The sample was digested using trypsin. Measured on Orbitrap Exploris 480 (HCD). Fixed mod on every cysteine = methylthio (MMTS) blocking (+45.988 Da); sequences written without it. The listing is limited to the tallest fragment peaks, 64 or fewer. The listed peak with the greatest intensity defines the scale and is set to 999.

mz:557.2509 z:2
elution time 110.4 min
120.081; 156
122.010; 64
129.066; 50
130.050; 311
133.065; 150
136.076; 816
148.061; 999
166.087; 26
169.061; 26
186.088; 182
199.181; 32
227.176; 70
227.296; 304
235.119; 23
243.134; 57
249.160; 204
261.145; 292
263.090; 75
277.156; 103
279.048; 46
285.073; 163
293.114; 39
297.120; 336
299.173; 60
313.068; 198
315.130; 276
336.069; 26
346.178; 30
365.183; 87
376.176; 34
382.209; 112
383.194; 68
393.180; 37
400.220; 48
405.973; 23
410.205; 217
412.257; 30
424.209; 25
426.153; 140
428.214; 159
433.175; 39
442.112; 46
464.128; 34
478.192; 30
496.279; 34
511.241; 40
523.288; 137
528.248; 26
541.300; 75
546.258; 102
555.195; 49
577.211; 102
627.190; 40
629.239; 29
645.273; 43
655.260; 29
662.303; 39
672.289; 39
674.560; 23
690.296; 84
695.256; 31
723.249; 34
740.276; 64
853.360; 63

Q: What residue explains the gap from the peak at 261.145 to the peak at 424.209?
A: The gap equals 163.064 and corresponds to tyrosine (Y), which has a residue mass of 163.063.

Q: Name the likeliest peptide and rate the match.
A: {"EGQILCYIE": "very high, 99%"}

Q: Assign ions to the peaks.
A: 130.050 = y1-H2O, 136.076 = imm(Y), 148.061 = y1, 169.061 = b2-H2O, 186.088 = int. GQ, 199.181 = int. IL-CO, 227.176 = int. IL, 243.134 = y2-H2O, 249.160 = int. YI-CO, 261.145 = y2, 263.090 = int. LC, 277.156 = int. YI, 285.073 = int. CY-CO, 297.120 = b3-H2O, 299.173 = int. GQI, 313.068 = int. CY, 315.130 = b3, 376.176 = int. ILC, 400.220 = a4, 410.205 = b4-H2O, 412.257 = int. GQIL, 424.209 = y3, 426.153 = int. LCY, 428.214 = b4, 523.288 = b5-H2O, 541.300 = b5, 555.195 = y4-H2O, 662.303 = a6, 672.289 = b6-H2O, 690.296 = b6, 853.360 = b7

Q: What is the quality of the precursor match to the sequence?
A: We calculate m/z 557.2514, so the error is -0.9 ppm.

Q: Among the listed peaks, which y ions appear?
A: y1, y2 and y3.

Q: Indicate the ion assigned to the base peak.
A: Ion y1 is the peak at m/z 148.061: the last residue (E), charge 1+.

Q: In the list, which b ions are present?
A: b3, b4, b5, b6 and b7.